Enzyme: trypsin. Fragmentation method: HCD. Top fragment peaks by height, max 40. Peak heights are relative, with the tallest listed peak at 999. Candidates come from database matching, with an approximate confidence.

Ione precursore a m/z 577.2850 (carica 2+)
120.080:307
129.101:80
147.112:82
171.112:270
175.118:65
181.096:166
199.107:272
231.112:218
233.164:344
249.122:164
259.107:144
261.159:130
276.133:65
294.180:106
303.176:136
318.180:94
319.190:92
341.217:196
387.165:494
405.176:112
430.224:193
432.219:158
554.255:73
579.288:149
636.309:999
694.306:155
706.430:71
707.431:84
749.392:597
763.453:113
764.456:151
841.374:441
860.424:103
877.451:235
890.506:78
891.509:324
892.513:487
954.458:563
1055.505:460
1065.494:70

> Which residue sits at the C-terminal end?
Arginine, written R.

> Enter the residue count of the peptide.
It has 9 residues.

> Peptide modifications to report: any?
None.

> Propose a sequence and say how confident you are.
1. EFQLGFEQR, probability 0.99

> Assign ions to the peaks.
120.08 imm(F)
171.11 internal LG
175.12 y1
249.12 a2
259.11 b2-H2O
276.13 internal FQ
303.18 y2
318.18 internal LGF
387.17 b3-H2O
405.18 b3
430.22 y7-H2O 2+
432.22 y3
579.29 y4
636.31 y5
749.39 y6
860.42 y7-NH3
877.45 y7

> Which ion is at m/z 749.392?
m/z 749.392 is y6: the last 6 residues (LGFEQR), charge 1+.